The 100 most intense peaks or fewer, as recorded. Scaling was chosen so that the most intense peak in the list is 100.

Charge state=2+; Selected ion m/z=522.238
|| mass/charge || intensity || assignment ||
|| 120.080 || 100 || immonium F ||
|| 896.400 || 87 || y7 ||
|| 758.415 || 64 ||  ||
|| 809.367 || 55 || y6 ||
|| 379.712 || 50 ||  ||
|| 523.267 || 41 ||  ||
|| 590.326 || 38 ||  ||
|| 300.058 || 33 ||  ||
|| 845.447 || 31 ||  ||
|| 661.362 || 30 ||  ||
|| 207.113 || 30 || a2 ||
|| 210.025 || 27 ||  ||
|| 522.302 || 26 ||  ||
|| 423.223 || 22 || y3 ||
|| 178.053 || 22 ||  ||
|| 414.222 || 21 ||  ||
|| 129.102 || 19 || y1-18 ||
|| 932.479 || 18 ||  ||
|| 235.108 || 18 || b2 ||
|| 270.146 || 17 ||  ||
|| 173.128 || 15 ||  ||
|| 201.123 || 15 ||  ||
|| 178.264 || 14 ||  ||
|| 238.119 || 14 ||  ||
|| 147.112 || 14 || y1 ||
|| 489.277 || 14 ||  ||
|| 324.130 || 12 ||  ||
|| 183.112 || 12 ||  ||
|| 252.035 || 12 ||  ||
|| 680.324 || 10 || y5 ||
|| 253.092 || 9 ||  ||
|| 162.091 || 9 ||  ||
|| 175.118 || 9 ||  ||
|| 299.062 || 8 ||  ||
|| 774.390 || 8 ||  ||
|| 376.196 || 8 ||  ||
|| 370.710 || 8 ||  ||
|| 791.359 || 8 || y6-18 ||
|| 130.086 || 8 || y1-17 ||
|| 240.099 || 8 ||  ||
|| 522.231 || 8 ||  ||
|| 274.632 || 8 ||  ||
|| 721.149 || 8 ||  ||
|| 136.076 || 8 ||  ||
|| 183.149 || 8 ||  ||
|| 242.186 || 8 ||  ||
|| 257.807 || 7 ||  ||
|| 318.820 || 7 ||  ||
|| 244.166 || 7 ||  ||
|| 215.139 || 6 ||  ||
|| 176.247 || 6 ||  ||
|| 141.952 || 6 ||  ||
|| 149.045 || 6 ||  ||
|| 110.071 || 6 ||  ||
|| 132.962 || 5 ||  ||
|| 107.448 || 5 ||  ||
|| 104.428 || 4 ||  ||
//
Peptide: FSEQEFEK
Conf.: fairly high
Monoisotopic mass: 1042.4607 Da; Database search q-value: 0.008; Source protein: GDP-Man:Man(3)GlcNAc(2)-PP-Dol alpha-1,2-mannosyltransferase (Alg11, Q9VP06); Location: 455-462; Organism: Drosophila melanogaster; Measured neutral mass: 1042.461 Da; Stretches of unproven order: Q4-E5, F6-E7

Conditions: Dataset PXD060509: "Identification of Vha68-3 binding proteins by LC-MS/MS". Sample origin: Drosophila melanogaster. Experimental condition: strain: S2 cell line; material: cells; extract: anti-HA immunoprecipitate, in-gel digest. Peptides were generated by digestion with trypsin. The experiment used Orbitrap Fusion Lumos as its mass spectrometer. Peaks come from MaxQuant's processed lists, in which most multiply charged fragments are given as 1+.